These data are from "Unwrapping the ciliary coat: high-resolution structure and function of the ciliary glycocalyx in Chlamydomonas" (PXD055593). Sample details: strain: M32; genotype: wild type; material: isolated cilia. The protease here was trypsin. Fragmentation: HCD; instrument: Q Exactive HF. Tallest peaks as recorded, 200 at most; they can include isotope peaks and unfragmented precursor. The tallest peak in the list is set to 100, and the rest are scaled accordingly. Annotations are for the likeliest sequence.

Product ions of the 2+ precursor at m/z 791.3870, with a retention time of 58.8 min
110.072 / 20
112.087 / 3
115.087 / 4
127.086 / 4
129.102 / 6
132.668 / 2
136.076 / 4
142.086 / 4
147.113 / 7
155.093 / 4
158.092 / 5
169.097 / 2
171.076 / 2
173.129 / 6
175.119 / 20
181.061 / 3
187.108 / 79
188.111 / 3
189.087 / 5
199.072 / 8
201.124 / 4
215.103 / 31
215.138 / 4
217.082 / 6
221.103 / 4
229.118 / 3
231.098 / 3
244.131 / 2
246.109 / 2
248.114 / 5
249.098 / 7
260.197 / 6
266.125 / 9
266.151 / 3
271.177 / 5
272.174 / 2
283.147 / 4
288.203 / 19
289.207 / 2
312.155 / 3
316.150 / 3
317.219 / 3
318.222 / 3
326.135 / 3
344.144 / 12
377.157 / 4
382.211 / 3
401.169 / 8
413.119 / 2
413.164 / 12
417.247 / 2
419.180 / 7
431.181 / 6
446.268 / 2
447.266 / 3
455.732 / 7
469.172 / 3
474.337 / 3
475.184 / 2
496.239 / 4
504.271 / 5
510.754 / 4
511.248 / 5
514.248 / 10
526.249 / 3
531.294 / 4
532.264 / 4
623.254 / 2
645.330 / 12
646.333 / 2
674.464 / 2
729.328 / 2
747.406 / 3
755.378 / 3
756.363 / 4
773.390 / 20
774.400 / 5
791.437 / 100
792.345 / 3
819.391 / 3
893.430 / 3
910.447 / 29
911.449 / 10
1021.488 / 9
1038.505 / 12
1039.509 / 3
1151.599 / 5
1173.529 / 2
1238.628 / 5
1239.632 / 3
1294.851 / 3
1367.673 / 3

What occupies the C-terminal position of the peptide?
R (arginine).

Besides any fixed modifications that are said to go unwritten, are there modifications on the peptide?
None to report.

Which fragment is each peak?
immonium H: 110.072
immonium R-NH3: 112.087
y1-NH3: 158.092
int SL-CO: 173.129
y1: 175.119
a2: 187.108
a2 13C: 188.111
int ES-CO: 189.087
int ES-H2O: 199.072
int SL: 201.124
b2: 215.103
int ES: 217.082
int VE: 229.118
int QH: 266.125
y2-NH3: 271.177
y2: 288.203
y2 13C: 289.207
a3: 316.150
b3-H2O: 326.135
b3: 344.144
b4-H2O: 413.164
y3: 417.247
b4: 431.181
y7 2+: 455.732
y8-H2O 2+: 510.754
y8-NH3 2+: 511.248
b9 2+: 526.249
y4: 531.294
y5: 645.330
y5 13C: 646.333
y6-H2O: 755.378
y6-NH3: 756.363
y6: 773.390
y6 13C: 774.400
y7-NH3: 893.430
y7: 910.447
y7 13C: 911.449
y8-NH3: 1021.488
y8: 1038.505
y8 13C: 1039.509
y9: 1151.599
y10: 1238.628
y10 13C: 1239.632
y11: 1367.673

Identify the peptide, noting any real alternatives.
DVESLQHQNNELR (high, 99%)

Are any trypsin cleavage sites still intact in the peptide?
None present.

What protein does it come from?
Dynein regulatory complex protein 1 (DRC1, P0DL09), residues 663 to 675.

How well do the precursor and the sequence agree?
The computed m/z is 791.3844; the error is therefore +3.3 ppm.

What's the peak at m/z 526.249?
Ion: b9 2+. m/z: 526.249. Corresponds to the first 9 residues (DVESLQHQN), charge 2+.